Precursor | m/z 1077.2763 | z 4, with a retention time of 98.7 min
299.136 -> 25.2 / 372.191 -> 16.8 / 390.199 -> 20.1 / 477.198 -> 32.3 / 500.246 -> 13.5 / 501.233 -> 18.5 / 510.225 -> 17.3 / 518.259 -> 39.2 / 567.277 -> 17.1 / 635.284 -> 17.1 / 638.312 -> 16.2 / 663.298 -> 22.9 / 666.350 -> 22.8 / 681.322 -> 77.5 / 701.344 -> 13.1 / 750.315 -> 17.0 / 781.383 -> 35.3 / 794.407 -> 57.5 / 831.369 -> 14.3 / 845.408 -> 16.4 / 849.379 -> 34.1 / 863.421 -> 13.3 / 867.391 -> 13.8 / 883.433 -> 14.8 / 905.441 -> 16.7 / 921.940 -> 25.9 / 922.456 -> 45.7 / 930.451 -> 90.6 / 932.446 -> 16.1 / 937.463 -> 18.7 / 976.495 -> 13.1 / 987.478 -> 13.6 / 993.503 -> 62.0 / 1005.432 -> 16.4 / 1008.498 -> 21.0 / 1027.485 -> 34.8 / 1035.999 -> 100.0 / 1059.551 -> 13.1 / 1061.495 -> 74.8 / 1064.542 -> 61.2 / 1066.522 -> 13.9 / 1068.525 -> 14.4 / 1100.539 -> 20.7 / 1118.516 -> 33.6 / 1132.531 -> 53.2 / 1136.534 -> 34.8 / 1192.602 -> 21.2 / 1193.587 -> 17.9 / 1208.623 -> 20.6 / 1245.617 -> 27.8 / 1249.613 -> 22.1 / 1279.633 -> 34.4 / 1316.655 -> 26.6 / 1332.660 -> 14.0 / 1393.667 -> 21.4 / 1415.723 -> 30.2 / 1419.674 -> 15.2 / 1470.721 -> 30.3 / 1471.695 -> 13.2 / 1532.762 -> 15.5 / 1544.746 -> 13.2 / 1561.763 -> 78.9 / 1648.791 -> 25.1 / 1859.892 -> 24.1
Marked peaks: y3 +ENK = 390.199; y4 +Q = 518.259; y5 +Y = 681.322; y6 +L = 794.407; y8 +AQ = 993.503; y9 +A = 1064.542; y10 +Q = 1192.602; y11 +S = 1279.633; y12 +N = 1393.667; y14 +PA = 1561.763; y14++ = 781.383; y15 +S = 1648.791; y17 +PN = 1859.892; y17++ = 930.451; y18++ +N = 987.478; y19++ +P = 1035.999; b5 = 635.284; b6 +D = 750.315; b7 +V = 849.379; b10 +SSI = 1136.534; b11 +L = 1249.613; y3-H2O = 372.191; y4-H2O = 500.246; y4-NH3 = 501.233; y7-NH3 = 905.441; y14-NH3 = 1544.746; y17-NH3++ = 921.940; y19-NH3++ = 1027.485; b7-H2O = 831.369; b9-H2O = 1005.432; b10-H2O = 1118.516; b12-H2O = 1332.660; b13-H2O = 1419.674; b14-H2O = 1532.762; int(PNS) = 299.136; int(PTYD) = 477.198; int(PTYDVS) = 663.298
Call: WSPTYDVSSILTSIQSLLDEPNPNSPANSQAAQLYQENK
Est. probability: 0.99
Modified residues: none | Precursor mass error: +1.1 ppm | Matched intensity: 66% | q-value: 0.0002

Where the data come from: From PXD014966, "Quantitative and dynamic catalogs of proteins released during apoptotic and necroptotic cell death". Organism: Homo sapiens. The sample: time: 7 h; method: label-free. Enzymatic digestion was performed using trypsin. The spectra were recorded with HCD fragmentation.